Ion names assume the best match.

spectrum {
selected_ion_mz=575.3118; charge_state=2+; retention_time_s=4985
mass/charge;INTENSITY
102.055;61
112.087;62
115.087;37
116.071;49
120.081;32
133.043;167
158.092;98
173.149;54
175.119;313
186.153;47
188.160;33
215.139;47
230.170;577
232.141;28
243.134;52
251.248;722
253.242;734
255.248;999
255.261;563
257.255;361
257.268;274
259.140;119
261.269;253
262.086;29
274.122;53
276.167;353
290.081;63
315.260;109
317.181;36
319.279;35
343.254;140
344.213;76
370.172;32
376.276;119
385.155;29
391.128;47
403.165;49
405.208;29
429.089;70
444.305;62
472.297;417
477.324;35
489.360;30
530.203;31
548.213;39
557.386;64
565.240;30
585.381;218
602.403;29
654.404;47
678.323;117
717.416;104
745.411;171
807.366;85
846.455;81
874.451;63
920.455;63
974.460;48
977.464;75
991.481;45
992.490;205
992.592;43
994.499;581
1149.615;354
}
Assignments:
  175.119 y1
  276.167 y2
  405.208 y3
  565.240 y4
  678.323 y5
  807.366 y6
  343.254 b1
  472.297 b2
  585.381 b3
  745.411 b4
  874.451 b5
  158.092 y1-NH3
  259.140 y2-NH3
  548.213 y4-NH3
  315.260 a1
  444.305 a2
  557.386 a3
  717.416 a4
  846.455 a5
  1149.615 prec
  385.155 int ELC(cam)-H2O
  391.128 int C(cam)ET
  403.165 int ELC(cam)
  102.055 imm E
  112.087 imm R-NH3
  133.043 imm C(cam)
  230.170 intact tag
Proposed sequence: (tmt)-LELC(cam)ETR
Match probability: 0.99
Theoretical neutral mass: 1148.6062 Da
Protein: Cytochrome b-c1 complex subunit 6 (A0A3Q2CB83)
Location: 50-56
Taxon: Cyprinodon variegatus

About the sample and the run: Biological source: Cyprinodon variegatus. The sample: run type: fraction series; material: liver; sex: male; TMT mix: 5 ethinyl estradiol 100 ng/L pools and 5 solvent control (DMSO) pools; time: 7 days exposure. Enzyme: trypsin. The peptides were measured on LTQ Orbitrap Elite.